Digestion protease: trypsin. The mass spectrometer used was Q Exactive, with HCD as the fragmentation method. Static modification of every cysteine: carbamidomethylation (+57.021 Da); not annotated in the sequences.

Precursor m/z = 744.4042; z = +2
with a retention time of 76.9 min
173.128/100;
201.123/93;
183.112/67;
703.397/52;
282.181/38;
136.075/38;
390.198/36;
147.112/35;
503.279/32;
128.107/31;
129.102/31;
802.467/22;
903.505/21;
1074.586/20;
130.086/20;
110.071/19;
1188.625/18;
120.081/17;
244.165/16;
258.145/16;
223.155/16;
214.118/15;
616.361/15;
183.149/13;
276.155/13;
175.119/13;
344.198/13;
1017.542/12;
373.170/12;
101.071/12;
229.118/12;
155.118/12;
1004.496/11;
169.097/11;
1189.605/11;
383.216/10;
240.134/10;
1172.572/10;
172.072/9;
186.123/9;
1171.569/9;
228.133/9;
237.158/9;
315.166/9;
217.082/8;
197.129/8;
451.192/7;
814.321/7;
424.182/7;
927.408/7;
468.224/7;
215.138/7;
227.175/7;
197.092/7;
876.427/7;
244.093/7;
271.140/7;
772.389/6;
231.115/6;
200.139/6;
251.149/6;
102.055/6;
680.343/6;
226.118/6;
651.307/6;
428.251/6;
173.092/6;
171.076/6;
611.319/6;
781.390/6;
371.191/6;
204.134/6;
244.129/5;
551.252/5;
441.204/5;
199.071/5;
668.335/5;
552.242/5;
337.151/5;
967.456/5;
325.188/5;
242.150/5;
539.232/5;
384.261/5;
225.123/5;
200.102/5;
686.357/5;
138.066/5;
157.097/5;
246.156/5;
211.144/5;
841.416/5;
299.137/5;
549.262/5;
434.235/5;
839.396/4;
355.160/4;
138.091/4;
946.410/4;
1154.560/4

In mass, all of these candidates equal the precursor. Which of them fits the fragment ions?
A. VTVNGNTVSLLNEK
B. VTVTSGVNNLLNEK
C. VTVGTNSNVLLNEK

It is A, VTVNGNTVSLLNEK.

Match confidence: 99%
Peak annotations: imm(E) at 102.055, y1-H2O at 129.102, y1-NH3 at 130.086, y1 at 147.112, int NG at 172.072, a2 at 173.128, b2-H2O at 183.112, int VN-CO at 186.123, int LN-CO at 200.139, b2 at 201.123, int VN at 214.118, int LL at 227.175, int LN at 228.133, int NE at 244.093, y2-H2O at 258.145, int VNG at 271.140, y2 at 276.155, b3-H2O at 282.181, int TVN at 315.166, y3-NH3 at 373.170, y3 at 390.198, int SLLN at 428.251, y4 at 503.279, y5 at 616.361, b7-H2O at 668.335, b7 at 686.357, y6 at 703.397, y7 at 802.467, y8 at 903.505, y9 at 1017.542, y10 at 1074.586, y11 at 1188.625